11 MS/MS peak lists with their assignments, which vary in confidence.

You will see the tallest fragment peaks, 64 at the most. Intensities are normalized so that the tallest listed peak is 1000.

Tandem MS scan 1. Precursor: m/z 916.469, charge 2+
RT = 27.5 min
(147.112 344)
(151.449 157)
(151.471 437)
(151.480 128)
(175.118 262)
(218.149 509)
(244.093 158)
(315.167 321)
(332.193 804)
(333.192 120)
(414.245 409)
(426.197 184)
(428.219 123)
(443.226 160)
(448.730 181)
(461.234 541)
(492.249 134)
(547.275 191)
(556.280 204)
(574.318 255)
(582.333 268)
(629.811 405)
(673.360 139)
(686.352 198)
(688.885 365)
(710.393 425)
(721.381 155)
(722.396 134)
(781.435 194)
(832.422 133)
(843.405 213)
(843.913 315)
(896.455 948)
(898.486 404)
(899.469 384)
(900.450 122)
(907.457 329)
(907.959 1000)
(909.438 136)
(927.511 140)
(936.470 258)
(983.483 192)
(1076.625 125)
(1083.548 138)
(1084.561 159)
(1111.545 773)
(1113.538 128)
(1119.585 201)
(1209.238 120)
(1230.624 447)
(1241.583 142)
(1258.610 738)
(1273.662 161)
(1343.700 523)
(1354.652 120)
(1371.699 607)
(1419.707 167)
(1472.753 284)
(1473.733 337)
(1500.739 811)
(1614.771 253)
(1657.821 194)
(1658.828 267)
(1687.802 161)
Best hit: RGLSPAQADSQFLENAK - 0.99
Formula: C78H126N24O27 | Monoisotopic mass: 1830.9224 Da | Protein's organism: Homo sapiens | Cleavage: one end was not made by the enzyme | Order not fixed by the main ion series: R1-S4, P5-A6
Ion assignments: 147.112 -> y1 +K | 218.149 -> y2 +A | 332.193 -> y3 +N | 461.234 -> y4 +E | 574.318 -> y5 +L | 721.381 -> y6 +F | 936.470 -> y8 +SQ | 414.245 -> b4 | 582.333 -> b6 +PA | 710.393 -> b7 +Q | 781.435 -> b8 +A | 896.455 -> b9 +D | 448.730 -> b9(2+) | 983.483 -> b10 +S | 492.249 -> b10(2+) | 1111.545 -> b11 +Q | 556.280 -> b11(2+) | 1258.610 -> b12 +F | 629.811 -> b12(2+) | 1371.699 -> b13 +L | 686.352 -> b13(2+) | 1500.739 -> b14 +E | 1614.771 -> b15 +N | 843.405 -> b16(2+) +A | 315.167 -> y3-17 | 443.226 -> y4-18 | 832.422 -> y7-17 | 1657.821 -> y16-18 | 547.275 -> b11-18(2+) | 1241.583 -> b12-17 | 1083.548 -> a11 | 1230.624 -> a12 | 1343.700 -> a13 | 1472.753 -> a14 | 907.457 -> precursor-18(2+) | 907.959 -> precursor-17(2+) | 244.093 -> EN internal | 843.913 -> b16(2+)+i | 1658.828 -> y16-18+i

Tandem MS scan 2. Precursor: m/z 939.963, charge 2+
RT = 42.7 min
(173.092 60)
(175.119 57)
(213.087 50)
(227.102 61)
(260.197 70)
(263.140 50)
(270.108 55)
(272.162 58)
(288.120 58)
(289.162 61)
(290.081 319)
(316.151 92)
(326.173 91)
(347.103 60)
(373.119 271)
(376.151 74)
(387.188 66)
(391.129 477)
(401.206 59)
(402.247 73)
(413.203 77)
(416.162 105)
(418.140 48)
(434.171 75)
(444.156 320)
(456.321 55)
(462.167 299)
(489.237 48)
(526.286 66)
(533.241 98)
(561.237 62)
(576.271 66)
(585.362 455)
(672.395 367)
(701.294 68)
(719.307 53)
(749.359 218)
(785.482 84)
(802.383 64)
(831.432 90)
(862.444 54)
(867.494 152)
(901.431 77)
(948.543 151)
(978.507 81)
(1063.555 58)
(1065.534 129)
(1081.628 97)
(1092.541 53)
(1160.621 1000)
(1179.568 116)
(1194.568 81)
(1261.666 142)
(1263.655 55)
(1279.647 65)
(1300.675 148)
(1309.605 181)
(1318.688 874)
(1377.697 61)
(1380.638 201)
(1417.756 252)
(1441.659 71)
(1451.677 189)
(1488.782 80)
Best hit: no confident match

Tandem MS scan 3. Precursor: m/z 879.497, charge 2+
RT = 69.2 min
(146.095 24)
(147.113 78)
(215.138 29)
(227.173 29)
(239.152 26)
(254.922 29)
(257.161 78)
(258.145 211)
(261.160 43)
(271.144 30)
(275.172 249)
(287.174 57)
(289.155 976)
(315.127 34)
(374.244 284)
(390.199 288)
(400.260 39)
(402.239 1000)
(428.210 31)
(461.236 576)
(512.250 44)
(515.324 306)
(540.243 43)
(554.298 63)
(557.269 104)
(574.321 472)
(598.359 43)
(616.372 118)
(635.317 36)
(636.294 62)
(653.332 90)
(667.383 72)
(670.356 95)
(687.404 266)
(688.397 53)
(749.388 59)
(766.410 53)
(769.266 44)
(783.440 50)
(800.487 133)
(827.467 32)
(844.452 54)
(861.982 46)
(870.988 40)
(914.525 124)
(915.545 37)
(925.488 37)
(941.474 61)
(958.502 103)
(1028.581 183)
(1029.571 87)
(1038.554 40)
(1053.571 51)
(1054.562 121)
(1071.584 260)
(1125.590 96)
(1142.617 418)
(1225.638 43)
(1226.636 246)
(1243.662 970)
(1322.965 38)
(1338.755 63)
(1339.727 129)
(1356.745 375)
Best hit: (fo)-IFLLTNNNLLLADQK - 0.65 / none of these - 0.35
Ion assignments: 147.113 -> y1 +K | 275.172 -> y2 +Q | 390.199 -> y3 +D | 461.236 -> y4 +A | 574.321 -> y5 +L | 687.404 -> y6 +L | 800.487 -> y7 +L | 914.525 -> y8 +N | 1028.581 -> y9 +N | 1142.617 -> y10 +N | 1243.662 -> y11 +T | 1356.745 -> y12 +L | 289.155 -> b2 +(fo)-IF | 402.239 -> b3 +L | 515.324 -> b4 +L | 616.372 -> b5 +T | 844.452 -> b7 +NN | 958.502 -> b8 +N | 1071.584 -> b9 +L | 257.161 -> y2-18 | 258.145 -> y2-17 | 1125.590 -> y10-17 | 1226.636 -> y11-17 | 1339.727 -> y12-17 | 271.144 -> b2-18 | 598.359 -> b5-18 | 941.474 -> b8-17 | 1053.571 -> b9-18 | 1054.562 -> b9-17 | 261.160 -> a2 | 374.244 -> a3 | 870.988 -> precursor-17(2+) | 215.138 -> LT internal | 227.173 -> LL internal

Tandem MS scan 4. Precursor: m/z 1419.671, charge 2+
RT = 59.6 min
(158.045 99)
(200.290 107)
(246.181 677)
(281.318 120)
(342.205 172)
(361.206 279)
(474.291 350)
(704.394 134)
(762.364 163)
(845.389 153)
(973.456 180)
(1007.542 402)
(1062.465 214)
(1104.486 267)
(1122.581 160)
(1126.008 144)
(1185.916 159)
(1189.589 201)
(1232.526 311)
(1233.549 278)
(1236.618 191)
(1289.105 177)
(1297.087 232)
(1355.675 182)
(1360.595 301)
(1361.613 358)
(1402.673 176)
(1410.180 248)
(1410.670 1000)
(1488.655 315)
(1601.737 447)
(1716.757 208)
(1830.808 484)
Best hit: EMAEIRDQMQQQLN(deam)DYEQLLDVK - 0.70 / EMAEIRDQMQQQLNDYEQLLDVK selected as M+1 - 0.25
Protein's organism: Homo sapiens
Ion assignments under the best match: 246.181 -> y2 +VK | 361.206 -> y3 +D | 474.291 -> y4 +L | 1007.542 -> y8 | 1122.581 -> y9 +D | 1189.589 -> y19(2+) | 845.389 -> b7 | 973.456 -> b8 +Q | 1104.486 -> b9 +M | 1232.526 -> b10 +Q | 1360.595 -> b11 +Q | 1488.655 -> b12 +Q | 1601.737 -> b13 +L | 1716.757 -> b14 +N(deam) | 1062.465 -> b17(2+) +DYE | 1297.087 -> b21(2+) | 1410.670 -> precursor-18(2+) | 342.205 -> LLD internal

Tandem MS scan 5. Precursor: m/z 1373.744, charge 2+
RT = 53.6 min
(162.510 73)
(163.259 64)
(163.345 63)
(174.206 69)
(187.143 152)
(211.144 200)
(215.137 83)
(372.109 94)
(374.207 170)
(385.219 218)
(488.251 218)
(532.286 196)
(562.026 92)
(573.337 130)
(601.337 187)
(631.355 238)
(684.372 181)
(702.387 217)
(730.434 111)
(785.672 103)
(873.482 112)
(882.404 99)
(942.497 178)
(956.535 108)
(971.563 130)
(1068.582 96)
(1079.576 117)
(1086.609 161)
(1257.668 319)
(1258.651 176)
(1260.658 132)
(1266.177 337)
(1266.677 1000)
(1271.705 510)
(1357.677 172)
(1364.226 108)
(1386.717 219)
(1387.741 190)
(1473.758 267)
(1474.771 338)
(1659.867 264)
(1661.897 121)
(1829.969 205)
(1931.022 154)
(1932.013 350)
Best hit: TIPLYNLTGLSVSN(deam)GKDQLVVFHTK selected as M+1 - 0.90
Formula: C125H201N31O38 | Monoisotopic mass: 2744.4749 Da | Protein's organism: Homo sapiens | Order not fixed by the main ion series: T1-I2, P3-Y5, G9-L10, S11-V12, G15-K16, Q18-L19, H23-K25
Ion assignments: 385.219 -> y3 +HTK | 532.286 -> y4 +F | 631.355 -> y5 +V | 730.434 -> y6 +V | 971.563 -> y8 +QL | 1271.705 -> y11 +GKD | 1386.717 -> y12 +N(deam) | 1473.758 -> y13 +S | 1829.969 -> y17 | 1931.022 -> y18 +T | 1079.576 -> y20(2+) +NL | 1266.177 -> y23(2+) +PLY | 215.137 -> b2 +TI | 702.387 -> b6 | 1086.609 -> b10 | 1474.771 -> b14 | 1659.867 -> b16 +GK | 1068.582 -> y9-18 | 1257.668 -> y23-17(2+) | 684.372 -> b6-18 | 187.143 -> a2 | 1364.226 -> precursor-18(2+) | 211.144 -> IP internal | 374.207 -> PLY internal | 488.251 -> PLYN internal | 1266.677 -> y23(2+)+i | 1932.013 -> y18+i

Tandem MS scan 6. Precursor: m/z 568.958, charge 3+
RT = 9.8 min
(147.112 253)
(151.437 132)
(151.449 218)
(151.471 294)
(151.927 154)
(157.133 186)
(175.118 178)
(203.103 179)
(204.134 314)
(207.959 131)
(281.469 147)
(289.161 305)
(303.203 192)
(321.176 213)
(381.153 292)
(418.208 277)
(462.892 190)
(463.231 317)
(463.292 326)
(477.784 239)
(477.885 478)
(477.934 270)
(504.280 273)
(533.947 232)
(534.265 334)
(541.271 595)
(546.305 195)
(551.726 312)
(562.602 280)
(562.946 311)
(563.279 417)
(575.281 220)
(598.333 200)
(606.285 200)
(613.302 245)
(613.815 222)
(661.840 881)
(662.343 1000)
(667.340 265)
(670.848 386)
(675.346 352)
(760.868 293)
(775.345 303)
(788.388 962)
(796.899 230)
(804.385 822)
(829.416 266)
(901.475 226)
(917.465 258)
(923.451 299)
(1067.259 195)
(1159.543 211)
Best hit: RLASTSD(cam)IEEKENR - 0.60 / (cam)-RLASTSDIEEKENR - 0.10 / none of these - 0.30
Ion assignments under the best match: 175.118 -> y1 +R | 289.161 -> y2 +N | 418.208 -> y3 +E | 546.305 -> y4 +K | 675.346 -> y5 +E | 804.385 -> y6 +E | 917.465 -> y7 +I | 788.388 -> b7 | 901.475 -> b8 +I | 1159.543 -> b10 +EE | 598.333 -> b6-18 | 562.946 -> precursor-18(3+) | 563.279 -> precursor-17(3+)

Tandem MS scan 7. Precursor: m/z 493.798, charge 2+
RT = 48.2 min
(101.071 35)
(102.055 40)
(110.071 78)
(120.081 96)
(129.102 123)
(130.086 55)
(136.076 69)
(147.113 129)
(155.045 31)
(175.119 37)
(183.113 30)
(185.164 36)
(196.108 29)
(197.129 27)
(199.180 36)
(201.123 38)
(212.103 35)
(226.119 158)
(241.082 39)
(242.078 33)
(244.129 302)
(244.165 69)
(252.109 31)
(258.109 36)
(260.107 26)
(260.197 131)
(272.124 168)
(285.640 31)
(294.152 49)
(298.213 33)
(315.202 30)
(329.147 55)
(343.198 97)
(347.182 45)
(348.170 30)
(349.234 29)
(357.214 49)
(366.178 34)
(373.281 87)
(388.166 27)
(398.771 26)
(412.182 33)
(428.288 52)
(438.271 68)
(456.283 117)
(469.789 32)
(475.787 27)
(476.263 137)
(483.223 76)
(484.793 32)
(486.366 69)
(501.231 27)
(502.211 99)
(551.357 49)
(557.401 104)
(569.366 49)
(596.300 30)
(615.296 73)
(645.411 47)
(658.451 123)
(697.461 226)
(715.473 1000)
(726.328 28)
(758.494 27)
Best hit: (fo)-SGVGTALLLK - 0.85 / none of these - 0.15
Formula: C44H79N11O14 | Monoisotopic mass: 985.5808 Da | Protein's organism: Homo sapiens | Order not fixed by the main ion series: S1-V3
Ion assignments: 147.113 -> y1 +K | 260.197 -> y2 +L | 373.281 -> y3 +L | 486.366 -> y4 +L | 557.401 -> y5 +A | 658.451 -> y6 +T | 715.473 -> y7 +G | 272.124 -> b3 +(fo)-SGV | 329.147 -> b4 +G | 501.231 -> b6 +TA | 129.102 -> y1-18 | 130.086 -> y1-17 | 697.461 -> y7-18 | 349.234 -> y7-18(2+) | 398.771 -> y8-18(2+) | 155.045 -> b2-18 | 412.182 -> b5-18 | 483.223 -> b6-18 | 596.300 -> b7-18 | 244.129 -> a3 | 484.793 -> precursor-18(2+) | 298.213 -> ALL internal | 343.198 -> GTAL internal

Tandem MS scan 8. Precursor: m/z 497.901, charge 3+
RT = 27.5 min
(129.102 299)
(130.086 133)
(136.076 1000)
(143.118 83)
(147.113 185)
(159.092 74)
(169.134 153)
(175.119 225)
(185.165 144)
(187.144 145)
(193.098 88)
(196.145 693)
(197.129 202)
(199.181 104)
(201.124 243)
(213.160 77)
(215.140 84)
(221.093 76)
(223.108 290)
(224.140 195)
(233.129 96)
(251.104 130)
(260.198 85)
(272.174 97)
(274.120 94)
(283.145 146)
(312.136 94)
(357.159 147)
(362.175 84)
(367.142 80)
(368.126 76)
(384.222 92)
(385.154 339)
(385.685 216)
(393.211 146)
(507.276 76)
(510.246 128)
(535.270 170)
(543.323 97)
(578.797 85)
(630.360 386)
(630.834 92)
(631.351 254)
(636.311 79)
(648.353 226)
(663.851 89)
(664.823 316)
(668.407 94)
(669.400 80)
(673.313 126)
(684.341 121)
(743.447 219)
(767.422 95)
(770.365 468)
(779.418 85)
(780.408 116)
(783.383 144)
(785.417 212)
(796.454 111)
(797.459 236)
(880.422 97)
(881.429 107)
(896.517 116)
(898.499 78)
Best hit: YGDEELHLC(pam)VSR - 0.70 / none of these - 0.30
Ion assignments: 175.119 -> y1 +R | 535.270 -> y4 +C(pam)VS | 648.353 -> y5 +L | 785.417 -> y6 +H | 393.211 -> y6(2+) | 898.499 -> y7 +L | 578.797 -> y9(2+) +EE | 636.311 -> y10(2+) +D | 664.823 -> y11(2+) +G | 221.093 -> b2 +YG | 193.098 -> a2 | 136.076 -> imm Y

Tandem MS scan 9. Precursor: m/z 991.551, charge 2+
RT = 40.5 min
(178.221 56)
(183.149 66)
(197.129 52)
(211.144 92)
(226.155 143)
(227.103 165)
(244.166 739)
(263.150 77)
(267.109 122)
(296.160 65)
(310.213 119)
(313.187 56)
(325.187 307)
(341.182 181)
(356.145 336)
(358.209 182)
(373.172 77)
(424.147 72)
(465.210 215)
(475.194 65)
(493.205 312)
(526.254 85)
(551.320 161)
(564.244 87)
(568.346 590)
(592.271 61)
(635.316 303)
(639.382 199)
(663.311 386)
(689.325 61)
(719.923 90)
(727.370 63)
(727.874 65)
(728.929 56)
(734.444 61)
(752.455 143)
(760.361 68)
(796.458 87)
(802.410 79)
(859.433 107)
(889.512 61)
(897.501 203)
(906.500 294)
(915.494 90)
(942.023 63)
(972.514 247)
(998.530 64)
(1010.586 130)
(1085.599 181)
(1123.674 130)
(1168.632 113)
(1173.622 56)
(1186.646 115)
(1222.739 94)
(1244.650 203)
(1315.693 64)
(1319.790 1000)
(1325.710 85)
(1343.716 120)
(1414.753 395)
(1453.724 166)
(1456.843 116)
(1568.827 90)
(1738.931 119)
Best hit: VAPEEHPILLTE(me)APLNPK - 0.85 / none of these - 0.15
Formula: C91H148N22O27 | Monoisotopic mass: 1981.0884 Da | Order not fixed by the main ion series: P3-E5, I8-E12, P14-L15, P17-K18
Ion assignments: 244.166 -> y2 +PK | 358.209 -> y3 +N | 568.346 -> y5 +PL | 639.382 -> y6 +A | 1222.739 -> y11 | 1319.790 -> y12 +P | 1456.843 -> y13 +H | 728.929 -> y13(2+) | 906.500 -> y16(2+) +PEE | 942.023 -> y17(2+) +A | 526.254 -> b5 | 663.311 -> b6 +H | 760.361 -> b7 +P | 1343.716 -> b12 | 1414.753 -> b13 +A | 1738.931 -> b16 +PLN | 226.155 -> y2-18 | 341.182 -> y3-17 | 551.320 -> y5-17 | 719.923 -> y13-18(2+) | 897.501 -> y16-18(2+) | 1325.710 -> b12-18 | 635.316 -> a6 | 183.149 -> PI-28 internal | 211.144 -> PI internal | 227.103 -> PE internal | 267.109 -> EH internal | 325.187 -> PLN internal | 356.145 -> PEE internal | 493.205 -> PEEH internal

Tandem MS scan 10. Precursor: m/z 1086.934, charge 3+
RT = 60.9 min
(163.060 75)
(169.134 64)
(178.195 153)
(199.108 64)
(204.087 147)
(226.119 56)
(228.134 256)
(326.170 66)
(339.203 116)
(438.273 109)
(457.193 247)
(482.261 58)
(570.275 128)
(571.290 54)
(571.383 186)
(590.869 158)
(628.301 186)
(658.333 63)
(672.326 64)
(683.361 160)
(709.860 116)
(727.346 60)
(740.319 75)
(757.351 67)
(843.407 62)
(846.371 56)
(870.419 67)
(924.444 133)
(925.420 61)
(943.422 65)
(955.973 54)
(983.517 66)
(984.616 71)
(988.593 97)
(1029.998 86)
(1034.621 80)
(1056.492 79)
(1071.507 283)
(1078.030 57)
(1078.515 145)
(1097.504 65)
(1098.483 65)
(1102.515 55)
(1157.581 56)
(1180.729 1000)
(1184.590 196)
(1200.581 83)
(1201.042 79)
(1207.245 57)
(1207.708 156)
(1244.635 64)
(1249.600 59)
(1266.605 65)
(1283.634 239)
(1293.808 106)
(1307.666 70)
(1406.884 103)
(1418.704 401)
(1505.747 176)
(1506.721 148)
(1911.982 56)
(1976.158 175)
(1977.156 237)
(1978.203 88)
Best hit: INISEDC(pam)PQLVPTEEILIPVGEVKPITLK - 0.40 / none of these - 0.60
Ion assignments: 571.383 -> y5 | 984.616 -> y9 | 1180.729 -> y11 +PV | 590.869 -> y11(2+) | 1293.808 -> y12 +I | 1406.884 -> y13 +L | 1976.158 -> y18 | 988.593 -> y18(2+) | 228.134 -> b2 +IN | 672.326 -> b6 | 846.371 -> b7 +C(pam) | 943.422 -> b8 +P | 1283.634 -> b11 +QLV | 925.420 -> b8-18 | 1266.605 -> b11-17 | 339.203 -> PQL internal | 438.273 -> PQLV internal | 457.193 -> PTEE internal | 482.261 -> PVGEV internal | 570.275 -> PTEEI internal | 683.361 -> PTEEIL internal | 1977.156 -> y18+i

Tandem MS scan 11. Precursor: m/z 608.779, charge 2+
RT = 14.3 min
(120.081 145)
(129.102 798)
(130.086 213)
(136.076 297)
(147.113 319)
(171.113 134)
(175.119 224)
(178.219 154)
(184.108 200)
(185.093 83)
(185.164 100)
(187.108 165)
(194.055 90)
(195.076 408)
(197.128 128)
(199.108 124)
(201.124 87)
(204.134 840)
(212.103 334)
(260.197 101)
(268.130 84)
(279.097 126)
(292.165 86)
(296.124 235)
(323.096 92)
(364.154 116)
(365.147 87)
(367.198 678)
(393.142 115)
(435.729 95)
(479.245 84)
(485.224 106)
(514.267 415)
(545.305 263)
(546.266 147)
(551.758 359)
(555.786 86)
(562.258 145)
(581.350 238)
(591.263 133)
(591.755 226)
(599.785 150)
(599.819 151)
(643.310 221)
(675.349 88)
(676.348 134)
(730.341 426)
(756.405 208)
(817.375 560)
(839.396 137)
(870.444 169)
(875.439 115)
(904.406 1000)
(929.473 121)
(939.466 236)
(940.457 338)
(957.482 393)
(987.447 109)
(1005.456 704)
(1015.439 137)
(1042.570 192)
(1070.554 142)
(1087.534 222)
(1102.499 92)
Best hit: none found

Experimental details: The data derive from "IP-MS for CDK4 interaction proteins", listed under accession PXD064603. The sample derives from Homo sapiens. Recorded for this sample: strain: HEK-293T; material: cells; genotype: Flag empty vector; treatment: anti-Flag immunoprecipitation; time: 48 h after transfection; extract: Flag M2-agarose pull-down, SDS-PAGE. The proteins had been digested by trypsin. MS2 spectra: HCD, acquired on Orbitrap Fusion Lumos.